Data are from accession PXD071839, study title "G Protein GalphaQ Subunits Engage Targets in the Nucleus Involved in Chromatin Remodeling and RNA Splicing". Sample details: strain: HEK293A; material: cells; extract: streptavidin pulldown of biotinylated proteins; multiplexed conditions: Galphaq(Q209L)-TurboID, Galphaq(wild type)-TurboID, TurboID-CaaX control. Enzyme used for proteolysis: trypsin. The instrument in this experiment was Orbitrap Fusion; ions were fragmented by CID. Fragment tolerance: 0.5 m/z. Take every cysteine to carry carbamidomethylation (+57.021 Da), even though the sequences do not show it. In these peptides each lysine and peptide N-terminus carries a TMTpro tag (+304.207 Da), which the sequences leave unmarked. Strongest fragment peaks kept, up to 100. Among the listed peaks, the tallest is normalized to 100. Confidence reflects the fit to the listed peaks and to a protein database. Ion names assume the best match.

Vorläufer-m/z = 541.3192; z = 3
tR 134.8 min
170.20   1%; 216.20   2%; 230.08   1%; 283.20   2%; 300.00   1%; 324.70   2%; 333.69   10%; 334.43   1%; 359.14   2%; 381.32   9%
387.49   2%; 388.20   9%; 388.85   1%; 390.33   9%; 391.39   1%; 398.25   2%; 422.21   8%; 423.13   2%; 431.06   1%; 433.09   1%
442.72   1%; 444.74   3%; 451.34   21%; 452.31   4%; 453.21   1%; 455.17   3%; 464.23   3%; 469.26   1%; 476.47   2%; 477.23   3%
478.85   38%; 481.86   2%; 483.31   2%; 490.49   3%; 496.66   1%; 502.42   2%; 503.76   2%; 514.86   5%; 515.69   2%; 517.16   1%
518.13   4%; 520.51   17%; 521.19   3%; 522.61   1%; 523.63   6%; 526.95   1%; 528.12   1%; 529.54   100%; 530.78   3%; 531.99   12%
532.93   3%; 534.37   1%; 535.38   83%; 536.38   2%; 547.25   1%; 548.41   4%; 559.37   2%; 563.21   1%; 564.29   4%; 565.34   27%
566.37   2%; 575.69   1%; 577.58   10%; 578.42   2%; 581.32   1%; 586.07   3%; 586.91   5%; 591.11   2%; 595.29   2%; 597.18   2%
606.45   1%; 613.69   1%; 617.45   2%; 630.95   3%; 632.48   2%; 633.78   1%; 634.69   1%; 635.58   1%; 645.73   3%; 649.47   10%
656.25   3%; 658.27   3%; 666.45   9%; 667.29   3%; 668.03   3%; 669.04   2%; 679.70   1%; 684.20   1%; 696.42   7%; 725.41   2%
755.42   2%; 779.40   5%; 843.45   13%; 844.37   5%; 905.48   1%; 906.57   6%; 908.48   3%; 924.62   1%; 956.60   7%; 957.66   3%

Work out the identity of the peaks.
451.34 [y1], 565.34 [y2], 666.45 [y3], 333.69 [y3^2+], 390.33 [y4^2+], 696.42 [b3], 843.45 [b4], 422.21 [b4^2+], 956.60 [b5], 478.85 [b5^2+], 529.54 [b6^2+], 649.47 [y3-NH3], 381.32 [y4-H2O^2+], 520.51 [b6-H2O^2+], 577.58 [b7-H2O^2+], 535.38 [prec-H2O^3+], 452.31 [y1 isotope], 566.37 [y2 isotope], 667.29 [y3 isotope], 844.37 [b4 isotope], 957.66 [b5 isotope]

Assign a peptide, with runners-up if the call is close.
#1 DLYFLTNK - 99%

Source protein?
Protein EFR3 homolog A (EFR3A, Q14156), residues 657 to 664.

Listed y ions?
y1, y2, y3 and y4.